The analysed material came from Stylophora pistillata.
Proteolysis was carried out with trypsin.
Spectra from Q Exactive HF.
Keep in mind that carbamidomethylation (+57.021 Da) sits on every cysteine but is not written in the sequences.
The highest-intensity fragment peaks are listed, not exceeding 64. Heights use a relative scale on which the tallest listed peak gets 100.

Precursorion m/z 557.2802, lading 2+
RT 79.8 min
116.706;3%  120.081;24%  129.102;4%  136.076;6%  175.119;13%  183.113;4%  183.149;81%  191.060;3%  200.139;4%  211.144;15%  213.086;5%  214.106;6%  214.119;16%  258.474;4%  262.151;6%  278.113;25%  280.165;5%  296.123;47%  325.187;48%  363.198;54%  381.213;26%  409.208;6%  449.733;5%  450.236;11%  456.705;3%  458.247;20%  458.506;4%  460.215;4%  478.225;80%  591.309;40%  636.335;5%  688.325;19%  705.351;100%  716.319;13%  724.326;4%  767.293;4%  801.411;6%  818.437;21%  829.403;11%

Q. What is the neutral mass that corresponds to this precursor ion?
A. With 1.00728 as the proton mass, (m/z − 1.00728) × 2 = 1112.546 Da.

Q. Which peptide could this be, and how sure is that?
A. [Gln->pyro-Glu]-QSPINIDTSR (99%)

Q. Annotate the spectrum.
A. y1 at 175.119, internal PI-CO at 183.149, internal PI at 211.144, y2 at 262.151, b3-H2O at 278.113, b3 at 296.123, internal PIN at 325.187, y3 at 363.198, a4 at 381.213, b4 at 409.208, y8-NH3++ at 449.733, y8++ at 458.247, y4-H2O at 460.215, y4 at 478.225, y5 at 591.309, b6 at 636.335, y6-NH3 at 688.325, y6 at 705.351, y7-NH3 at 801.411, y7 at 818.437

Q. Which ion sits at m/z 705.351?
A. The peak at m/z 705.351 comes from y6, that is, the last 6 residues (NIDTSR), charge 1+.

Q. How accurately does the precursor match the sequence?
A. m/z calculated: 557.2804. Resulting error: -0.3 ppm.

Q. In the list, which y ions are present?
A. y1, y2, y3, y4, y5, y6, y7 and y8.